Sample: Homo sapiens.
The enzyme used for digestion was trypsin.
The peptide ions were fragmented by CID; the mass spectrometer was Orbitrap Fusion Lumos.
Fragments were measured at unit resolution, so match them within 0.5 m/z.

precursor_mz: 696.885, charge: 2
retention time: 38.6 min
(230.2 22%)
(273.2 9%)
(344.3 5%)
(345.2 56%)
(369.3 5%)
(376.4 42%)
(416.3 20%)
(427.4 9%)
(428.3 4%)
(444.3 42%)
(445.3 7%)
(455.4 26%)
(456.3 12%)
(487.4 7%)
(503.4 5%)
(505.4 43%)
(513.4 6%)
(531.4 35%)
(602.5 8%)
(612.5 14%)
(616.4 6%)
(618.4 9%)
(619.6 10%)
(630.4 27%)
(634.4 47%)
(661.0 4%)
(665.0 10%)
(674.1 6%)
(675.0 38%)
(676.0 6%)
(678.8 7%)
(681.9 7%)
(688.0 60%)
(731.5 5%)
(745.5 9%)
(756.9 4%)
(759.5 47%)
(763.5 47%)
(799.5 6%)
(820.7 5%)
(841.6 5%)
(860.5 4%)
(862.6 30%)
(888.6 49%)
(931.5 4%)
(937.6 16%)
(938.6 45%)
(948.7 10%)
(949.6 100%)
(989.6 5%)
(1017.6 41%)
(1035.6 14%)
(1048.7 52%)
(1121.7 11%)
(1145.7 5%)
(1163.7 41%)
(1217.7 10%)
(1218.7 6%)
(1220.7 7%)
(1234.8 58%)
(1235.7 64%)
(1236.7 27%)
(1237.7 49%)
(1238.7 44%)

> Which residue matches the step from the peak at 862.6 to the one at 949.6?
Difference 87.0, in line with serine (S) (residue mass 87.0).

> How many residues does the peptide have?
It has 8 residues.

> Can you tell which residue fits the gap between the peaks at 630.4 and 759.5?
Peak-to-peak difference 129.1; matches glutamate (E), residue mass 129.0.

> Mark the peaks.
376.4 = y1 | 505.4 = y2 | 634.4 = y3 | 763.5 = y4 | 862.6 = y5 | 949.6 = y6 | 1048.7 = y7 | 345.2 = b1 | 444.3 = b2 | 531.4 = b3 | 630.4 = b4 | 759.5 = b5 | 888.6 = b6 | 1017.6 = b7 | 487.4 = y2-H2O | 616.4 = y3-H2O | 745.5 = y4-H2O | 931.5 = y6-H2O | 513.4 = b3-H2O | 612.5 = b4-H2O | 416.3 = a2 | 503.4 = a3 | 602.5 = a4 | 731.5 = a5 | 860.5 = a6 | 989.6 = a7 | 688.0 = precursor-H2O^2+ | 445.3 = b2 isotope

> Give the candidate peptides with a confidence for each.
[+229.1629]-DVSVEEEK[+229.1629]
Probability correct: 0.99

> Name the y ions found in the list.
y1, y2, y3, y4, y5, y6 and y7.

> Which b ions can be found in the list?
b1, b2, b3, b4, b5, b6 and b7.

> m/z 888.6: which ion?
Ion: b6. m/z: 888.6. Corresponds to the first 6 residues (DVSVEE), charge 1+.